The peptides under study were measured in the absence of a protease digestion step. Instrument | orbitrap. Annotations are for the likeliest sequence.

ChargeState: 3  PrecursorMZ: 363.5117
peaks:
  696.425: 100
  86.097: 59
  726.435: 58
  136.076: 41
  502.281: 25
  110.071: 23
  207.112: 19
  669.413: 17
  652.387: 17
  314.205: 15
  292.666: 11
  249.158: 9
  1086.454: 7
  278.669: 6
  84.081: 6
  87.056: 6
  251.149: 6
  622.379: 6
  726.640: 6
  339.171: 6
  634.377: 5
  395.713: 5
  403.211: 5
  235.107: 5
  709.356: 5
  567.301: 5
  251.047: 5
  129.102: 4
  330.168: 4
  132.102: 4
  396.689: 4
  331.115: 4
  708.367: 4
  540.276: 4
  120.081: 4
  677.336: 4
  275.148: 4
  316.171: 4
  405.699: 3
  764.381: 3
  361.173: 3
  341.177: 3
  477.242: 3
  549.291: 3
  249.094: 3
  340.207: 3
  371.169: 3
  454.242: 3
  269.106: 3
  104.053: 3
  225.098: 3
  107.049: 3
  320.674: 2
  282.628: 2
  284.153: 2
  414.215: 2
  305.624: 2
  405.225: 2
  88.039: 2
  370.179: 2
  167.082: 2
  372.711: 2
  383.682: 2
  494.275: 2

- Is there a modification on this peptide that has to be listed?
  Yes, it carries oxidation on M8.

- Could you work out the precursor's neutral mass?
  The expression (m/z − 1.00728) × 3 evaluates to 1087.513 Da.

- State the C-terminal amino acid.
  The residue is leucine or isoleucine (L/I).

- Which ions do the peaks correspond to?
  86.097: imm. L/I
136.076: imm. Y
110.071: imm. H
207.112: a2
339.171: y6-CH4SO(2+)
235.107: b2
132.102: y1
396.689: b7-H2O(2+)
540.276: y5-CH4SO
677.336: y6-CH4SO
405.699: b7(2+)
371.169: y6(2+)
104.053: imm. M
414.215: internal YLH

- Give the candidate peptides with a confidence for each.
  AYLHSHTM(+15.99)I (fairly high)

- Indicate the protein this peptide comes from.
  Serine/threonine-protein kinase TAO1 (TAOK1, Q7L7X3), residues 140 to 148.